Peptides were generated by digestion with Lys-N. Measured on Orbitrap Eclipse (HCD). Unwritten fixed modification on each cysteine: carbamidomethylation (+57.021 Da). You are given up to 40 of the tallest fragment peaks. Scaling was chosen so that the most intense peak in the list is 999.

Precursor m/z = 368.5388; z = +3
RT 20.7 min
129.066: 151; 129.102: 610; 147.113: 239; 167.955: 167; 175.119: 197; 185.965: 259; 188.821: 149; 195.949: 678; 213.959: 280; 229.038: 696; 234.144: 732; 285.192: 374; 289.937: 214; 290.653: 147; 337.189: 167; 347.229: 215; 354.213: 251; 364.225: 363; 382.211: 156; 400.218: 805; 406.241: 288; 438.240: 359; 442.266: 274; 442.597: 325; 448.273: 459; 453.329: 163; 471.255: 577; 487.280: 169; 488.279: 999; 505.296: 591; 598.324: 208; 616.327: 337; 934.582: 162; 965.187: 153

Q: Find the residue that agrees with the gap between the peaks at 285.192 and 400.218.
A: That is a gap of 115.026, so it matches aspartate (D) (residue mass 115.027).

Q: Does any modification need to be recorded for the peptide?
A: Modifications to report: none.

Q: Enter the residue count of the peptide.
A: 11 residues long.

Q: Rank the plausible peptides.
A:
1. KGVDAQGTLSK (99%)

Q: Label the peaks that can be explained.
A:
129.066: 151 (?); 129.102: 610 (y1-H2O); 147.113: 239 (y1); 167.955: 167 (?); 175.119: 197 (?); 185.965: 259 (?); 188.821: 149 (?); 195.949: 678 (?); 213.959: 280 (?); 229.038: 696 (?); 234.144: 732 (y2); 285.192: 374 (b3); 289.937: 214 (?); 290.653: 147 (?); 337.189: 167 (?); 347.229: 215 (y3); 354.213: 251 (?); 364.225: 363 (?); 382.211: 156 (b4-H2O); 400.218: 805 (b4); 406.241: 288 (?); 438.240: 359 (?); 442.266: 274 (?); 442.597: 325 (?); 448.273: 459 (y4); 453.329: 163 (?); 471.255: 577 (b5); 487.280: 169 (y5-H2O); 488.279: 999 (y5-NH3); 505.296: 591 (y5); 598.324: 208 (?); 616.327: 337 (y6-NH3); 934.582: 162 (?); 965.187: 153 (?)

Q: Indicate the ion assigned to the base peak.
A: What appears at m/z 488.279 is y5-NH3, namely the last 5 residues (GTLSK), charge 1+ after loss of ammonia.

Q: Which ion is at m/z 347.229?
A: The ion observed at m/z 347.229 is y3. It represents the last 3 residues (LSK), charge 1+.

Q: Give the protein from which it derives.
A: Myelin basic protein (MBP, P02686), residues 276 to 286.